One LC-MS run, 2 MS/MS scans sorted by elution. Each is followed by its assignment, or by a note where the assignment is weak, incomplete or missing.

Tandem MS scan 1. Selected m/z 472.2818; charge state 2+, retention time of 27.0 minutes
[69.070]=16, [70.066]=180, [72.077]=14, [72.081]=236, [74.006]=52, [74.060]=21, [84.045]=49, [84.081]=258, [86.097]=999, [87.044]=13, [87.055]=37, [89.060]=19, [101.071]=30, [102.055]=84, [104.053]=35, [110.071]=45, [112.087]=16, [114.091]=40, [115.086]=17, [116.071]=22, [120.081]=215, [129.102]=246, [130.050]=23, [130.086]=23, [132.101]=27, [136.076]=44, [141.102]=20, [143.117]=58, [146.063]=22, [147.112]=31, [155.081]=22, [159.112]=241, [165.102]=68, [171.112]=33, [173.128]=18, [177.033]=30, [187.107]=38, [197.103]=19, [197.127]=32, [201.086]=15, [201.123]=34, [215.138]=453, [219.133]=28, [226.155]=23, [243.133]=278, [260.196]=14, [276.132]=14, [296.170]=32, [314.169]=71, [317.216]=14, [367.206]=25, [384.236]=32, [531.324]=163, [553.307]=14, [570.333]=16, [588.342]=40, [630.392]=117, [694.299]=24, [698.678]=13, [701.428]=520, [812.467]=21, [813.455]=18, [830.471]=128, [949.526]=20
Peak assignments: y1 +L (132.10), y2 +S (219.13), y6 (630.39), y7 +A (701.43), y8 +E (830.47), b2 +LE (243.13), b3 +A (314.17), b8 (812.47), y1-H2O (114.09), y2-H2O (201.12), a2 (215.14), internal EA (201.09), imm E-H2O (84.05), imm L/I (86.10), imm E (102.06), imm R-NH3 (112.09)
Proposed sequence: LEAAIRASL (0.80); else IEAVAAKNK (0.15)
Another sequence also explains some of the peaks.

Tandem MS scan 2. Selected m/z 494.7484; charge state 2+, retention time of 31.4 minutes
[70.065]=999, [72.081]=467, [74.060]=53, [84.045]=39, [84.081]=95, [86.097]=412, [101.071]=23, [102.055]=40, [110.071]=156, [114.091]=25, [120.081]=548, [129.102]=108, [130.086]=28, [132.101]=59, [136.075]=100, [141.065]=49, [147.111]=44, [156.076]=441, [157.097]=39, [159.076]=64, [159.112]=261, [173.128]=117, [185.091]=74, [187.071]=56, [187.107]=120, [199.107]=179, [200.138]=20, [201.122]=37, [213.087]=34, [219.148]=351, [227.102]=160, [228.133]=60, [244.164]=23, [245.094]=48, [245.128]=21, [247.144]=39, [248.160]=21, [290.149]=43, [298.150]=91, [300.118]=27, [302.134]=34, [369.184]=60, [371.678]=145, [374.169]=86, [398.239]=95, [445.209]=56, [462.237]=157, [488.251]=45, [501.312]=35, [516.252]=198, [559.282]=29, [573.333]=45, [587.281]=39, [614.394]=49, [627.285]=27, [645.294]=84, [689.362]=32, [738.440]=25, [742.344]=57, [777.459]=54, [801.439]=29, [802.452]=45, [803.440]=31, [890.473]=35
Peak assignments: y1 +H (156.08), y3 +AA (298.15), y4 +A (369.18), y5 +F (516.25), y6 +E (645.29), y7 +P (742.34), y7²⁺ (371.68), y8²⁺ +F (445.21), b2 +VF (247.14), y6-H2O (627.29), a2 (219.15), internal PE-CO (199.11), internal PE (227.10), internal FP (245.13), internal FAA (290.15), internal FPE (374.17), internal PEFAAA (587.28), imm P (70.07), imm V (72.08), imm E-H2O (84.05), imm E (102.06), imm H (110.07), imm F (120.08)
Proposed sequence: VFPEFAAAH (0.98)
Backbone bonds with an ion: 7 of 8

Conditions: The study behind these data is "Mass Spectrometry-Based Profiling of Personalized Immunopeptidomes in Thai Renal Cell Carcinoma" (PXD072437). The sample analysed here came from Homo sapiens. Tissue pulverised and lysed; HLA class I complexes immunopurified with W6/32 antibody on Protein G; peptides eluted in 10% acetic acid; offline RP-HPLC into 11 pooled fractions; nano LC-MS/MS on Q Exactive, label-free. Recorded for this sample: material: kidney tumour tissue; clinical group: renal cell carcinoma; extract: HLA class I immunopeptides (W6/32 immunoprecipitation); fraction: 3. The spectra come from peptides that were not subjected to protease digestion. Instrument: Q Exactive HF.